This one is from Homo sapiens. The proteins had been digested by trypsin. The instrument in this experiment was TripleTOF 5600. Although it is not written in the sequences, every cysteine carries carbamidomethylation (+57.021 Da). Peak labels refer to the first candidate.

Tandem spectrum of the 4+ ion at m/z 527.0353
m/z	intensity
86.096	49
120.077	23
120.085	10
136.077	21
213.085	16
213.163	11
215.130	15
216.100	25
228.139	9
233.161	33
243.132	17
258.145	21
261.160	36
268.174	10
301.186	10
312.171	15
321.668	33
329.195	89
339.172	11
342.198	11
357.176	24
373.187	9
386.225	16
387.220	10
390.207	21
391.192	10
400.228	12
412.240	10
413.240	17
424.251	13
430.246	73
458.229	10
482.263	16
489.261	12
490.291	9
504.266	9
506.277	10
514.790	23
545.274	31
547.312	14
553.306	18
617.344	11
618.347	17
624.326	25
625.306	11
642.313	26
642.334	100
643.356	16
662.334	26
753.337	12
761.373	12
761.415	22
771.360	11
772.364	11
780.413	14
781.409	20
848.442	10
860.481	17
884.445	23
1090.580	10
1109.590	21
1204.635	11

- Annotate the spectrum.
  329.195 = y3, 430.246 = y4, 545.274 = y5, 642.313 = y6, 321.668 = y6(2+), 771.360 = y7, 884.445 = y8, 261.160 = b2, 390.207 = b3, 489.261 = b4, 312.171 = y3-NH3, 625.306 = y6-NH3, 1204.635 = b11-NH3, 233.161 = a2, 216.100 = TGG internal, 357.176 = EVQ internal, 413.240 = GLIE internal, 86.096 = immonium L/I, 136.077 = immonium Y, 772.364 = y7+i

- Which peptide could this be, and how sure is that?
  FLEVQYLTGGLIEPDTPGR
Conf.: near certain, 99%
Other contenders: -